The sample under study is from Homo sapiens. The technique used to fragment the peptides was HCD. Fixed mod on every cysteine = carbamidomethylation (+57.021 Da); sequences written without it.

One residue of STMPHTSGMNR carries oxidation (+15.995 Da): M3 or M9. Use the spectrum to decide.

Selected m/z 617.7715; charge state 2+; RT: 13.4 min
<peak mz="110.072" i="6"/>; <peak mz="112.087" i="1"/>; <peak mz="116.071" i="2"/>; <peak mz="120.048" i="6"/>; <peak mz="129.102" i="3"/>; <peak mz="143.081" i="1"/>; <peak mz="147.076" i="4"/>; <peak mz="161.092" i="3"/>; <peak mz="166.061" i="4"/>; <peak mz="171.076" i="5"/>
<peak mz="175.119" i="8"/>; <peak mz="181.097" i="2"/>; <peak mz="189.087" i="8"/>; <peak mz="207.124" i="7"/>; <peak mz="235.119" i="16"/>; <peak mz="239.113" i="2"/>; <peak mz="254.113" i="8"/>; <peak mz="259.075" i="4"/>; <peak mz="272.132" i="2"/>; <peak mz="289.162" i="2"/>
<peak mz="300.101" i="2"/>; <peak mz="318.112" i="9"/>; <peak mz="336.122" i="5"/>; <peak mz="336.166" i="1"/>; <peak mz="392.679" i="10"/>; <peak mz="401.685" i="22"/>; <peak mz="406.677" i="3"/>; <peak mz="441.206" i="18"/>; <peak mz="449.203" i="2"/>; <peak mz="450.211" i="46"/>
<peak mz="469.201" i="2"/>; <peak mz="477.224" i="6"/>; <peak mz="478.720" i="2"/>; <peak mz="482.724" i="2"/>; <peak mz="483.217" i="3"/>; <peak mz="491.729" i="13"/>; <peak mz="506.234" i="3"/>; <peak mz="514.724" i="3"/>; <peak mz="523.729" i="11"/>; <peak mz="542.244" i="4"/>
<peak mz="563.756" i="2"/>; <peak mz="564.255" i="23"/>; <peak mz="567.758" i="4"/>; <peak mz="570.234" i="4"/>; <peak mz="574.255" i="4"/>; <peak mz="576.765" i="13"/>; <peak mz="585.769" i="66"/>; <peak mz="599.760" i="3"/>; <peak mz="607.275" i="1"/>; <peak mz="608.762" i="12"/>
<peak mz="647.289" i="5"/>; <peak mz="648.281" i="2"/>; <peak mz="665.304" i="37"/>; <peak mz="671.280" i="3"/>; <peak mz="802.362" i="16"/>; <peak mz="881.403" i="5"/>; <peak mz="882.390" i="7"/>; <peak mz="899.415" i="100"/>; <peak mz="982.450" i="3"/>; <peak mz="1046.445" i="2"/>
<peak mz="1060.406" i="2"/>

M3 is the modified position, so the peptide reads STM(ox)PHTSGMNR. The ions y8++ at 450.211, y6 at 665.304 and y8 at 899.415 fit M3 and not M9.

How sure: 99%
Ions assigned: 110.072 [immonium H], 112.087 [immonium R-NH3], 161.092 [a2], 171.076 [b2-H2O], 175.119 [y1], 189.087 [b2], 207.124 [internal-PH-CO], 235.119 [internal-PH], 239.113 [internal-HT], 272.132 [y2-NH3], 289.162 [y2], 318.112 [b3-H2O], 336.122 [b3], 336.166 [internal-PHT], 392.679 [y7-H2O++], 401.685 [y7++], 441.206 [y8-H2O++], 450.211 [y8++], 477.224 [y4], 491.729 [y9-CH4SO++], 506.234 [b5-CH4SO], 514.724 [y9-H2O++], 523.729 [y9++], 564.255 [y5], 570.234 [b5], 574.255 [y10++], 585.769 [precursor-CH4SO++], 608.762 [precursor-H2O++], 647.289 [y6-H2O], 648.281 [y6-NH3], 665.304 [y6], 671.280 [b6], 802.362 [y7], 881.403 [y8-H2O], 882.390 [y8-NH3], 899.415 [y8], 982.450 [y9-CH4SO], 1046.445 [y9]